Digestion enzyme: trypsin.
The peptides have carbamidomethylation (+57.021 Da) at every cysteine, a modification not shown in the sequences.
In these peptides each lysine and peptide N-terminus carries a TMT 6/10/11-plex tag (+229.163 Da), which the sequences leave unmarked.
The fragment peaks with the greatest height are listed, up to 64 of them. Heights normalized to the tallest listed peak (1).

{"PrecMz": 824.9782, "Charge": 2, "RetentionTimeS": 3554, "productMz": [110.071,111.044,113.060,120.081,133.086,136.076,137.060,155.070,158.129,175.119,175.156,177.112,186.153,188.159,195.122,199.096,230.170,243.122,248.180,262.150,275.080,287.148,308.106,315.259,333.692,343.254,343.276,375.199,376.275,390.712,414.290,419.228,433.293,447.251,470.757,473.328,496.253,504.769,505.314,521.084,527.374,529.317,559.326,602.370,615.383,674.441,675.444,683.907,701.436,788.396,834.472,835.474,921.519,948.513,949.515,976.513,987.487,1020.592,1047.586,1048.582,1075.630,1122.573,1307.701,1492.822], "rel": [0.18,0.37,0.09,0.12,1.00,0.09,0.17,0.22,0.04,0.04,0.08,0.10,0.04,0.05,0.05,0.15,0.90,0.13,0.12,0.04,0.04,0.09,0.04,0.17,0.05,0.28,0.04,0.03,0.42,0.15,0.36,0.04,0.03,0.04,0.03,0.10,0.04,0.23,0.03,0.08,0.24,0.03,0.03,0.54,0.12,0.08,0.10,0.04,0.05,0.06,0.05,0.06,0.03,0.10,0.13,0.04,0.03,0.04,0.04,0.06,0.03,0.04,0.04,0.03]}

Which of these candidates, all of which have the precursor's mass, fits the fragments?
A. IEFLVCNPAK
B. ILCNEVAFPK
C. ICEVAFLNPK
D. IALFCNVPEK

Final answer: D, IALFCNVPEK. Ion matches (b and y): 2 for A, 3 for B, 4 for C and 12 for D.

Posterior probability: 0.99
Interpreted peaks:
376.28  y1
505.31  y2
602.37  y3
701.44  y4
1122.57  y7
343.25  b1
414.29  b2
527.37  b3
674.44  b4
834.47  b5
948.51  b6
1047.59  b7
315.26  a1
120.08  Imm-F
230.17  intact tag